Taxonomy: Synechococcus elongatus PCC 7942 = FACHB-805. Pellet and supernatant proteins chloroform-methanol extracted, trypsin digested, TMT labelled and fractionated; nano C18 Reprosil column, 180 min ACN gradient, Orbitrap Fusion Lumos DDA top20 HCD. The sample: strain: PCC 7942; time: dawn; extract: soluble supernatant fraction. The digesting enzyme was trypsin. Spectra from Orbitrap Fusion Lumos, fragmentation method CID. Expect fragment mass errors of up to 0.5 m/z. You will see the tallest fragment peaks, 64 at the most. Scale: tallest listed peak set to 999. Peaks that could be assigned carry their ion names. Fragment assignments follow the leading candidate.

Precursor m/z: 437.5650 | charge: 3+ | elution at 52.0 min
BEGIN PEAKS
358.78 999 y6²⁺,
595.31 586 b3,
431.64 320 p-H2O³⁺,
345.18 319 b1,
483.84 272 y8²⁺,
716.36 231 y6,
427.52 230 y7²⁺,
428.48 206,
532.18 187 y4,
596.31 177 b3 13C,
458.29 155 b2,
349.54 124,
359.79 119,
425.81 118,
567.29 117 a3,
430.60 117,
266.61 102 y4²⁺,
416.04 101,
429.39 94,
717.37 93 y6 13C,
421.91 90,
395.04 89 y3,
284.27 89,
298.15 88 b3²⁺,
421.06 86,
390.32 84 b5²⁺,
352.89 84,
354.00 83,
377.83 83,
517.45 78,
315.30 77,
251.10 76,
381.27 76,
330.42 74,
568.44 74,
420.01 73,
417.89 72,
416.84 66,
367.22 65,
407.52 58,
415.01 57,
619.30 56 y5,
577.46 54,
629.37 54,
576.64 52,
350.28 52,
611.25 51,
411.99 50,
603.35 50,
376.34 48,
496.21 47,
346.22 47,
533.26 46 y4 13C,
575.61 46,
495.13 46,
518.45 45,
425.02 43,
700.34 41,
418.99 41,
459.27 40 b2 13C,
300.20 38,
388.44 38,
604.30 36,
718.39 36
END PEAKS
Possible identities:
* (tmt)-DIHPSHYGR	99%
Modified residues: a TMT 6/10/11-plex tag on the N-terminus | Calculated mass: 1309.6730 Da | Precursor mass error: +0.1 ppm | Cleavages seen: 6 of 8 | Observed mass: 1309.673 Da